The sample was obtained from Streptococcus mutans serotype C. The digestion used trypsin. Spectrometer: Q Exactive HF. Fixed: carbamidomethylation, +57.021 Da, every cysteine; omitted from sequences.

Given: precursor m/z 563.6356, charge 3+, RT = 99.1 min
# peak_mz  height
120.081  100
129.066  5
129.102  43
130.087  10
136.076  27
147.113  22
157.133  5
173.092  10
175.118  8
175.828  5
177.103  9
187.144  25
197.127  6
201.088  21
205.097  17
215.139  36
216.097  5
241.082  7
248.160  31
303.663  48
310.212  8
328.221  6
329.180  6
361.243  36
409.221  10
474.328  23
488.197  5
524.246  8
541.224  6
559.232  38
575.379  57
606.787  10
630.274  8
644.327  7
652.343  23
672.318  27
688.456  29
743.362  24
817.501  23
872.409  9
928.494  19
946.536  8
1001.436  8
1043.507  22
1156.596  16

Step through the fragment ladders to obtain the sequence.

The precursor appears at m/z 563.6356 with charge 3+; its neutral mass is 1687.885 Da.

y ladder, starting at 19.018 for water plus a proton, read from the C-terminus:
y1 147.113: +128.095 = K
y2 248.160: +101.047 = T
y3 361.243: +113.083 = L/I
y4 474.328: +113.085 = L/I
y5 575.379: +101.051 = T
y6 688.456: +113.077 = L/I
y7 817.501: +129.045 = E
y8 946.536: +129.035 = E
What remains between the final y ion and the whole peptide (MH+)? 742.36 = an open gap

b series, read from the N-terminus, starting from a proton (1.007):
b? 488.197: +487.190 = an open gap
b? 559.232: +71.035 = A
b? 672.318: +113.086 = L/I
b? 743.362: +71.044 = A
b? 872.409: +129.047 = E
b? 1001.436: +129.027 = E

From these steps alone: [487.190]ALAEELTLLTK. Each L may be isoleucine.

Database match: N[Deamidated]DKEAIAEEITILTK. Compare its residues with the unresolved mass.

Gap 487.190 -> N[Deamidated]DKE (487.191)
Peptide mass: 1687.888 Da (calculated).

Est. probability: 98%
Assignments: y1 = 147.113, y2 = 248.160, y3 = 361.243, y4 = 474.328, y5 = 575.379, y6 = 688.456, y7 = 817.501, y8 = 946.536, b4 = 488.197, b5 = 559.232, b6 = 672.318, b7 = 743.362, b8 = 872.409, b9 = 1001.436, y1-H2O = 129.102, y1-NH3 = 130.087, b5-H2O = 541.224, a6 = 644.327, internal-EA-CO = 173.092, internal-IT-CO = 187.144, internal-IT-H2O = 197.127, internal-EA = 201.088, internal-IT = 215.139, internal-ITI-H2O = 310.212, internal-ITI = 328.221, internal-KEA = 329.180